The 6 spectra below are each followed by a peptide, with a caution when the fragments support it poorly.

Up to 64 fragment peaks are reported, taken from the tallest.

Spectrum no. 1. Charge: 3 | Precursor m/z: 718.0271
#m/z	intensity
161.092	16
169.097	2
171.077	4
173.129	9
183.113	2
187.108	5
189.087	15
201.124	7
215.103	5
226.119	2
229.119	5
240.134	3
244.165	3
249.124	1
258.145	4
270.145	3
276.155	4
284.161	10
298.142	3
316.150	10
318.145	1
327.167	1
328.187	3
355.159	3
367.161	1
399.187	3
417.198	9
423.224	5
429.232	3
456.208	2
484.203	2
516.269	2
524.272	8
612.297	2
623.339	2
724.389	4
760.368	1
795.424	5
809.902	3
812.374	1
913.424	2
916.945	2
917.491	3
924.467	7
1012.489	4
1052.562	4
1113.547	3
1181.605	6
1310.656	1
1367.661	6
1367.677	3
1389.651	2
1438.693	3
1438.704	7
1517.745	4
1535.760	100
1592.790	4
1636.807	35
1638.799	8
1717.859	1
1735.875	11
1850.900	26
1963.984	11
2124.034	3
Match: TSLDVTPAGEEKEATVTFEK (prob. 99%)
Molecular formula: C93H150N22O36 | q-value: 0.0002 | Taxon: Verticillium dahliae
Labelled peaks: a2 = 161.092, int. PA = 169.097, b2-H2O = 171.077, int. SL-CO = 173.129, int. SL-H2O = 183.113, int. DV-CO = 187.108, b2 = 189.087, int. SL = 201.124, int. DV = 215.103, int. PAG = 226.119, int. LD = 229.119, int. TF = 249.124, y2-H2O = 258.145, int. TPA = 270.145, y2 = 276.155, b3-H2O = 284.161, int. SLD-H2O = 298.142, int. SLD = 316.150, int. TPAG = 327.167, int. LDV = 328.187, int. PAGE = 355.159, b4-H2O = 399.187, b4 = 417.198, y3 = 423.224, int. LDVT = 429.232, int. PAGEE = 484.203, b5 = 516.269, y4 = 524.272, int. PAGEEK = 612.297, y5 = 623.339, y6 = 724.389, y7 = 795.424, y15-H2O++ = 809.902, y17-H2O++ = 916.945, y8 = 924.467, y9 = 1052.562, y10 = 1181.605, y11 = 1310.656, y12 = 1367.677, y13 = 1438.704, y14-H2O = 1517.745, y14 = 1535.760, y15 = 1636.807, y16-H2O = 1717.859, y16 = 1735.875, y17 = 1850.900, y18 = 1963.984

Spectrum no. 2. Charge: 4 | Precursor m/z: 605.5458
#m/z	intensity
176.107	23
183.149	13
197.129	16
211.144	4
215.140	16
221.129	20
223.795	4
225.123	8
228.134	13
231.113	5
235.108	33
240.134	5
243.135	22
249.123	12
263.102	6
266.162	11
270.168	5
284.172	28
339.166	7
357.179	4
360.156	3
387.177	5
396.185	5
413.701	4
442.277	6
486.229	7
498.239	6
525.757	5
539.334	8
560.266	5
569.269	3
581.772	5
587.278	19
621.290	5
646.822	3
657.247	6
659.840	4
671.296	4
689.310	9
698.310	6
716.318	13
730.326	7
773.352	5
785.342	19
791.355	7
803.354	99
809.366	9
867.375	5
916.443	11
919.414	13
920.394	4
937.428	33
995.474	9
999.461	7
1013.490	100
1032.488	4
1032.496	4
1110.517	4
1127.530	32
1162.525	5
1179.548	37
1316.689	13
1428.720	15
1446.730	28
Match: FTEKDSTQIEINPLSETSDHK (prob. 99%)
Molecular formula: C103H163N27O40 | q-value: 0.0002
Labelled peaks: int. PL-CO = 183.149, int. PL = 211.144, int. IE-CO = 215.140, a2 = 221.129, int. IE-H2O = 225.123, int. IN = 228.134, b2-H2O = 231.113, y4-NH3++ = 235.108, int. IE = 243.135, b2 = 249.123, y2-H2O = 266.162, y2 = 284.172, int. EIN-H2O = 339.166, int. EIN = 357.179, b3-H2O = 360.156, b7-H2O++ = 396.185, y4 = 486.229, y9-H2O++ = 498.239, b9++ = 525.757, y5-H2O = 569.269, b10-NH3++ = 581.772, y5 = 587.278, b5 = 621.290, b11++ = 646.822, y6-H2O = 698.310, y6 = 716.318, y7-H2O = 785.342, b7-H2O = 791.355, y7 = 803.354, b7 = 809.366, y8 = 916.443, b8-H2O = 919.414, b8-NH3 = 920.394, b8 = 937.428, y9-H2O = 995.474, y9 = 1013.490, b9-H2O = 1032.496, y10-NH3 = 1110.517, y10 = 1127.530, b10-NH3 = 1162.525, b10 = 1179.548

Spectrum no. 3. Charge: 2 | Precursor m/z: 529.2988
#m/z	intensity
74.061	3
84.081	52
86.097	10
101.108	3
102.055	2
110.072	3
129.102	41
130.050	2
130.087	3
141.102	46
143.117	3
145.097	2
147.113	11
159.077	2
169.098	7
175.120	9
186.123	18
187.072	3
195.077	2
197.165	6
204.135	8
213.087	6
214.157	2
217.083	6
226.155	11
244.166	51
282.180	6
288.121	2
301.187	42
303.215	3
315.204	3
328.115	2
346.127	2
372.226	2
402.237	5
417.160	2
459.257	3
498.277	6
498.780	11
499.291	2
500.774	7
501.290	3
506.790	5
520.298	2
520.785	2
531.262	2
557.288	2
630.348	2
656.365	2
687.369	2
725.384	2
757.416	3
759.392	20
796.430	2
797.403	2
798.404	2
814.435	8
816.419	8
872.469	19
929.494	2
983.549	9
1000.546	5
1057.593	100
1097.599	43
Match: K[Carbamidomethyl]LEEVSAPK (prob. 50%); else [Carbamidomethyl]-KLEEVSAPK (prob. 25%)
Labelled peaks for the first candidate: imm K-NH3 = 84.081, imm L/I = 86.097, imm K = 101.108, imm E = 102.055, y1-H2O = 129.102, y1-NH3 = 130.087, y1 = 147.113, y2-H2O = 226.155, y2 = 244.166, b2-NH3 = 282.180, y3 = 315.204, y4 = 402.237, parent-H2O++ = 520.298, parent-NH3++ = 520.785, b4 = 557.288, y6 = 630.348, b5 = 656.365, b6-H2O = 725.384, y7 = 759.392, b7-H2O = 796.430, b7-NH3 = 797.403, b7 = 814.435, y8 = 872.469, parent = 1057.593

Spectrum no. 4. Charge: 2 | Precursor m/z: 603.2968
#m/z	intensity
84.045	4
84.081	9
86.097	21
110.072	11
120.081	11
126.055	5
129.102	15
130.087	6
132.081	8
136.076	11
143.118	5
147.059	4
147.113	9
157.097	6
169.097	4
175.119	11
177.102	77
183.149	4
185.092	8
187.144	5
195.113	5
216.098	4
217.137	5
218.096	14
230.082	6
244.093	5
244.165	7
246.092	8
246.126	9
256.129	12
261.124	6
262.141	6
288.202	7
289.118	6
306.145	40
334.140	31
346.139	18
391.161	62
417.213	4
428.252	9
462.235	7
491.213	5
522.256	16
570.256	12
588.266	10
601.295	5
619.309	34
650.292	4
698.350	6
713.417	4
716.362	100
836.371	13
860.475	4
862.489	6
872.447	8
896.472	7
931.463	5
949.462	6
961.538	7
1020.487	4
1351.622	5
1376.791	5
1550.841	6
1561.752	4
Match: SPALWC[Carbamidomethyl]ESVR isolated at M+1 (prob. 65%)
Labelled peaks: imm E-H2O = 84.045, imm L/I = 86.097, a2 = 157.097, y1 = 175.119, b2 = 185.092, b3 = 256.129, y5 = 650.292, y6 = 836.371, y7 = 949.462, y8 = 1020.487

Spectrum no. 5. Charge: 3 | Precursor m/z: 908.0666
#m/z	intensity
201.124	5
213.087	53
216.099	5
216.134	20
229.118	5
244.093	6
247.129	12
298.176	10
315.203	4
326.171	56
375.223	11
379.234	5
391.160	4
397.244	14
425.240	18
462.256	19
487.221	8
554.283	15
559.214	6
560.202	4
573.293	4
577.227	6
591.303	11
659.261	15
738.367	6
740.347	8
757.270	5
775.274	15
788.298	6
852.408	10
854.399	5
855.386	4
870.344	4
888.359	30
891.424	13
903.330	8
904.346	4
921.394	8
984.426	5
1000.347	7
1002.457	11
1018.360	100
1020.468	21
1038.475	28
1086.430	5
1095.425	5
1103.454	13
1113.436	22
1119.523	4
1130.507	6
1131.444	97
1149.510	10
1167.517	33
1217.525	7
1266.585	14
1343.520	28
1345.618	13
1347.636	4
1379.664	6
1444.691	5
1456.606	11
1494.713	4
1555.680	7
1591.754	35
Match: [Carbamidomethyl]-GEKDGDEDDIPDLVEGENFESKVE (prob. 70%)
Labelled peaks: int. PD = 213.087, a2 = 216.099, int. SK = 216.134, y2-H2O = 229.118, b2 = 244.093, y2 = 247.129, int. SKV = 315.203, int. DIP = 326.171, y3 = 375.223, int. ENF = 391.160, int. PDLV = 425.240, y4 = 462.256, b4 = 487.221, int. PDLVE = 554.283, y5-H2O = 573.293, y5 = 591.303, b6 = 659.261, y6 = 738.367, b7 = 788.298, y7 = 852.408, b8 = 903.330, b9-H2O = 1000.347, b9 = 1018.360, y9-H2O = 1020.468, y9 = 1038.475, a10 = 1103.454, b10-H2O = 1113.436, b10 = 1131.444, y10-H2O = 1149.510, y10 = 1167.517, y11 = 1266.585, b12 = 1343.520, y12 = 1379.664, b13 = 1456.606, y13 = 1494.713, b14 = 1555.680, y14 = 1591.754

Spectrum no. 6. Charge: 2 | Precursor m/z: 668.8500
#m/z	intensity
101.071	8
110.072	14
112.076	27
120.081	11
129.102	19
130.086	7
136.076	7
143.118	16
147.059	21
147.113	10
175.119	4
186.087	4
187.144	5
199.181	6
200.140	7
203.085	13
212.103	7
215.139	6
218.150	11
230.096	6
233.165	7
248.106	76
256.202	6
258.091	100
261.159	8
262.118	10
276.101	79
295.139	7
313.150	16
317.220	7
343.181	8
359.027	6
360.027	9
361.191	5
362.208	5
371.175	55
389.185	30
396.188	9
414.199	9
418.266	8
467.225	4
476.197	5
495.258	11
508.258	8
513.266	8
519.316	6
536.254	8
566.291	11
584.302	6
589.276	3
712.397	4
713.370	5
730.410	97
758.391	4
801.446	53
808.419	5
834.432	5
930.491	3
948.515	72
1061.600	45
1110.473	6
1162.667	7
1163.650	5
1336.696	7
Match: [Carbamyl]-MTIFAPNTTVAK (prob. 80%)
Labelled peaks: imm F = 120.081, y1-H2O = 129.102, y1-NH3 = 130.086, a1 = 147.059, y1 = 147.113, int. TI-CO = 187.144, y2-H2O = 200.140, int. PN = 212.103, int. TI = 215.139, y2 = 218.150, int. IF-CO = 233.165, a2 = 248.106, b2-H2O = 258.091, int. IF = 261.159, b2 = 276.101, int. PNT-H2O = 295.139, int. PNT = 313.150, y3 = 317.220, a3 = 361.191, int. TIF = 362.208, b3-H2O = 371.175, b3 = 389.185, int. PNTT = 414.199, y4 = 418.266, a4 = 508.258, int. PNTTV = 513.266, y5 = 519.316, b4 = 536.254, int. PNTTVA = 584.302, b5-H2O = 589.276, y7-H2O = 712.397, y7 = 730.410, y8 = 801.446, y9 = 948.515, y10 = 1061.600, parent = 1336.696

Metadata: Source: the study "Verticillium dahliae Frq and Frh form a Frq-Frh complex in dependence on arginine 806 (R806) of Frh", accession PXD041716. This sample is of Verticillium dahliae JR2 origin. Mycelia grown 2 days in simulated xylem medium in light; GFP-trap pull-down; chloroform-methanol extraction; trypsin digestion with RapiGest; StageTip cleanup; LC-MS/MS on Q Exactive HF (HCD); MaxQuant/Perseus label-free analysis. The protease here was trypsin. Instrument | Q Exactive HF. Where isotope peaks gave a fragment's charge, it was converted to its singly charged m/z.